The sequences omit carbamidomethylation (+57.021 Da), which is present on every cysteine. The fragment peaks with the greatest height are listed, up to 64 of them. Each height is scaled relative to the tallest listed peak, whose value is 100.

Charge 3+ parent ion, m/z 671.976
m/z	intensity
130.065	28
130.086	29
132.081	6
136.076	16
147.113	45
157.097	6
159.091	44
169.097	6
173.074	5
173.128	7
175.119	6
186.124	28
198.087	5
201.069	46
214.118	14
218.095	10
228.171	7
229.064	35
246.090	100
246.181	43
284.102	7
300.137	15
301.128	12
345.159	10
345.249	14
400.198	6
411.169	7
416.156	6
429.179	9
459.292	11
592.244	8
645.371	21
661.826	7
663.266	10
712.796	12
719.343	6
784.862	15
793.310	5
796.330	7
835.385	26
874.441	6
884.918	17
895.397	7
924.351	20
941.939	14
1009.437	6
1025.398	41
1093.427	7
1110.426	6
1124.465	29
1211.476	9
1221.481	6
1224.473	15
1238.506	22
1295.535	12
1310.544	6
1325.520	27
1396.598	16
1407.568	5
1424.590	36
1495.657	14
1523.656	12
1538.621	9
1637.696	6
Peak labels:
  147.113 y1
  246.181 y2
  345.249 y3
  173.128 y3²⁺
  459.292 y4
  645.371 y5
  874.441 y7
  661.826 y10²⁺
  719.343 y11²⁺
  784.862 y12²⁺
  835.385 y13²⁺
  884.918 y14²⁺
  941.939 y15²⁺
  246.090 b2
  345.159 b3
  130.086 y1-NH3
  228.171 y2-H2O
  229.064 b2-NH3
  429.179 b4-NH3
  218.095 a2
  186.124 NV-CO internal
  214.118 NV internal
  301.128 WN internal
  400.198 WNV internal
  416.156 NDW internal
  136.076 Imm-Y
  159.091 Imm-W
Proposed sequence: MNVTMDRYENDWNVVK (almost certain)
Mods: none
Elemental formula: C86H132N24O28S2
Monoisotopic mass: 2012.9084 Da
Intensity explained: 53%
Taxon: Cajanus cajan
Order not fixed by the main ion series: R7-E9, N10-D11

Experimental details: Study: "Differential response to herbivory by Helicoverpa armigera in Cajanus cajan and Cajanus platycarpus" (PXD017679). Organism(s): Cajanus cajan. Sample conditions: material: leaf. Proteolysis: trypsin. The spectra were recorded on Q Exactive HF.